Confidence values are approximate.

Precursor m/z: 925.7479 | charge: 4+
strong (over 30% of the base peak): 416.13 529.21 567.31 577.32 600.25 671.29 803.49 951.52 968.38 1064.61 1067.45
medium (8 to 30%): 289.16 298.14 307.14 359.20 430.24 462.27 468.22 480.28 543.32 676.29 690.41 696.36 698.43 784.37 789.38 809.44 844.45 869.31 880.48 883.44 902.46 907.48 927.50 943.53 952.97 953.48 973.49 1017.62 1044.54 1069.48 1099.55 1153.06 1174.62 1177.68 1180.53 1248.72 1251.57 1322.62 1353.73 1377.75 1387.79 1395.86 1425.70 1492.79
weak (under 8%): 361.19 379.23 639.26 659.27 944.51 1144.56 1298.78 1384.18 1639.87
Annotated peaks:
  289.16 y_5++
  379.23 int. PPLA
  480.28 y_4+
  577.32 y_5+
  690.41 y_6+
  698.43 y_13++
  803.49 y_7+
  844.45 y_31++++
  1017.62 y_9+
  1144.56 b_21-NH3++
  1153.06 b_21++
  1298.78 y_12+
  1384.18 b_26-NH3++
  1395.86 y_13+
Interpretation: LPN(deam)GRDTPALFNFTTQELSSNPPLATILIPPHAR
Conf.: doubtful, 25%
Alternative assignments: LPNGRDTPALFN(deam)FTTQELSSNPPLATILIPPHAR (doubtful, 10%); LPNGRDTPALFNFTTQELSSNPPLATILIPPHAR isolated at M+1 (doubtful, 5%); LPNGRDTPALFNFTTQELSSN(deam)PPLATILIPPHAR (doubtful, 5%)
Observed mass: 3698.962 Da

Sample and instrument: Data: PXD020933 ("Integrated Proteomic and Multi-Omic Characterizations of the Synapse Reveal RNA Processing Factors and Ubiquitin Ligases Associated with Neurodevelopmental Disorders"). The study covers Homo sapiens and Mus musculus. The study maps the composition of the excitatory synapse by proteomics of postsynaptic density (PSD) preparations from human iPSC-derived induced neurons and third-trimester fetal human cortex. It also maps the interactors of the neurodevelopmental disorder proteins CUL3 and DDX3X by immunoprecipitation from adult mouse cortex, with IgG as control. Experimental condition: strain: hiPSC-derived induced neurons; material: induced neurons; time: 3 weeks; extract: postsynaptic density fraction. Digestion: trypsin. Mass spectrometer: Q Exactive. Fragmentation method: HCD.